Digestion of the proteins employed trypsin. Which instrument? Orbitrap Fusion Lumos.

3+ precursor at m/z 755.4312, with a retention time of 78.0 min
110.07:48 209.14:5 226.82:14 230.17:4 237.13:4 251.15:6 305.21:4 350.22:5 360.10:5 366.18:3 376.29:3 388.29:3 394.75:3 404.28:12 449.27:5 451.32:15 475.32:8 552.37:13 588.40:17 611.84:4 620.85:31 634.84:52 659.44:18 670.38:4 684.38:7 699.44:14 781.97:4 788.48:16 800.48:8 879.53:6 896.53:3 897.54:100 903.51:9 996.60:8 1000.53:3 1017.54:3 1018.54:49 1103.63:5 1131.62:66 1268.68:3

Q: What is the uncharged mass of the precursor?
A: Computed: 2263.272 Da. Method: (m/z − 1.00728) × 3.

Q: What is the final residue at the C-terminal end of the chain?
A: Lysine, symbol K.

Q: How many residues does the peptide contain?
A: It contains 15 residues.

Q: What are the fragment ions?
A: y5 (897.54), b8 (1131.62), b9++ (634.84), b7 (1018.54), immonium H (110.07), b4 (659.44), b3 (588.40), b5 (788.48), y1 (451.32), y3 (699.44), y2 (552.37), b1 (404.28), b6 (903.51), y4 (800.48), b2 (475.32), y6 (996.60), b10++ (684.38), y5-H2O (879.53), internal LH (251.15), a8 (1103.63), internal EN[+0.9840]D (360.10), y5++ (449.27), internal HV-CO (209.14), y3++ (350.22), internal HV (237.13), cleaved tag (305.21), internal DLH (366.18), b9 (1268.68), a1 (376.29), b7-H2O (1000.53)

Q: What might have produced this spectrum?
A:
1. [+304.2071]-VALAEN[+0.9840]DLHVPTFTK[+304.2071] (99%)